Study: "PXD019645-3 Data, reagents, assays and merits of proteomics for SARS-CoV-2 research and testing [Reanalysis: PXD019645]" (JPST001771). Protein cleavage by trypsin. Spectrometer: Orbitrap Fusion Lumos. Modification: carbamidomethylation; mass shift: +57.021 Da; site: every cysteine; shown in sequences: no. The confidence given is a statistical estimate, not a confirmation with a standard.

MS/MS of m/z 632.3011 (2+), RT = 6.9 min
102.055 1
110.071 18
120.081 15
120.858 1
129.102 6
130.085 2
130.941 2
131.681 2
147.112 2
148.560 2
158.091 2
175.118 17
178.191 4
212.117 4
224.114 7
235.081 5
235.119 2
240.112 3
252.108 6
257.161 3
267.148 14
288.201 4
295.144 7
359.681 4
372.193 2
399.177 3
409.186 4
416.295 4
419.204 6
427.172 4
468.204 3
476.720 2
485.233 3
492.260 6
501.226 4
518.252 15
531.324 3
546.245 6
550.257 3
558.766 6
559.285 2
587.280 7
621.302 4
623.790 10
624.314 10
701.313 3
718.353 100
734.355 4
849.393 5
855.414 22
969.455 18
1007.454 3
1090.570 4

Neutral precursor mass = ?
It is 1262.588 Da, since (m/z − 1.00728) × 2 gives that value.

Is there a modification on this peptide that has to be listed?
No, none.

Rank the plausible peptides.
{"FFNHPESMVR": "secure"}

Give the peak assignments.
- immonium E, 102.055
- immonium H, 110.071
- immonium F, 120.081
- y1-NH3, 158.091
- y1, 175.118
- int NH-CO, 224.114
- int HP, 235.119
- int NH, 252.108
- y2-NH3, 257.161
- a2, 267.148
- b2, 295.144
- y6++, 359.681
- int FNH, 399.177
- b3, 409.186
- y7-H2O++, 419.204
- y8-NH3++, 476.720
- y8++, 485.233
- y4, 492.260
- a4, 518.252
- b4, 546.245
- y9-NH3++, 550.257
- y9++, 558.766
- y5, 621.302
- p-NH3++, 623.790
- y6, 718.353
- y7, 855.414
- y8, 969.455

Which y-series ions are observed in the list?
y1, y4, y5, y6, y7, y8 and y9.

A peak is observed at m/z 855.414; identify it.
m/z 855.414 is assigned as y7, that is, the last 7 residues (HPESMVR), charge 1+.

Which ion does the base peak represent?
The annotation at m/z 718.353 is y6, which stands for the last 6 residues (PESMVR), charge 1+.

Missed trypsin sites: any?
No.